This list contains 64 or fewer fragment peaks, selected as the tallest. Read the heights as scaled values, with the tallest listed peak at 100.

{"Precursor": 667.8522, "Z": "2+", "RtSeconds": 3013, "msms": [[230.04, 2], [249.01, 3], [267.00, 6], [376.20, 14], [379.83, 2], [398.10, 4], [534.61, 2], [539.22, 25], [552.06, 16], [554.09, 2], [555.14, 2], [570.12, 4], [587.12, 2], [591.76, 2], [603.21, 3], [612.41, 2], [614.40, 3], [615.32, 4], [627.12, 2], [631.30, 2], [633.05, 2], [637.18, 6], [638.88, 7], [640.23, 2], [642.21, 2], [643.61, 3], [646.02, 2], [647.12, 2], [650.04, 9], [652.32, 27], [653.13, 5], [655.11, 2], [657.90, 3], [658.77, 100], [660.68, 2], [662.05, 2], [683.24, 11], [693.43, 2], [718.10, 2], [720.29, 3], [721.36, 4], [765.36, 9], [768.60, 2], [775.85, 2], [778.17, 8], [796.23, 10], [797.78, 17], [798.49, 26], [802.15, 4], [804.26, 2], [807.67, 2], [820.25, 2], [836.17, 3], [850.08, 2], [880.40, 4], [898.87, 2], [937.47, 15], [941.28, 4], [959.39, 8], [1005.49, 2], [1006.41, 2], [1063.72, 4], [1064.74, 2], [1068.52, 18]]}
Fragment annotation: {"376.20": "y1 +K[TMT6plex]", "539.22": "y2 +Y", "652.32": "y3 +L", "765.36": "y4 +I", "880.40": "y5 +D", "937.47": "y6 +G", "1068.52": "y7 +M", "603.21": "y8^2+ +H", "267.00": "b2 +EH", "398.10": "b3 +M", "570.12": "b5 +GD", "683.24": "b6 +I", "796.23": "b7 +L", "959.39": "b8 +Y", "249.01": "b2-H2O", "552.06": "b5-H2O", "778.17": "b7-H2O", "941.28": "b8-H2O", "658.77": "p-H2O^2+", "653.13": "y3 isotope"}
Peptide call: EHMGDILYK[TMT6plex]
Probability: 99%
Modified residues: a TMT 6/10/11-plex tag on K9
Monoisotopic mass: 1333.6903 Da
Mass error: -0.3 ppm
Explained intensity: 65%
Bond coverage: 8 of 8
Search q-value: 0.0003
From protein: V-type proton ATPase catalytic subunit A (ATP6V1A, P38606)
Protein positions: 572-580
Protein's organism: Homo sapiens
Measured neutral mass: 1333.690 Da
Order not shown by the fragments: none

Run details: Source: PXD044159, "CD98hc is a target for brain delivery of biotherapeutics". The sample was obtained from Homo sapiens. Protein cleavage by trypsin. Instrument: Orbitrap Fusion, CID. Fragment masses are of low resolution, good to about 0.5 m/z.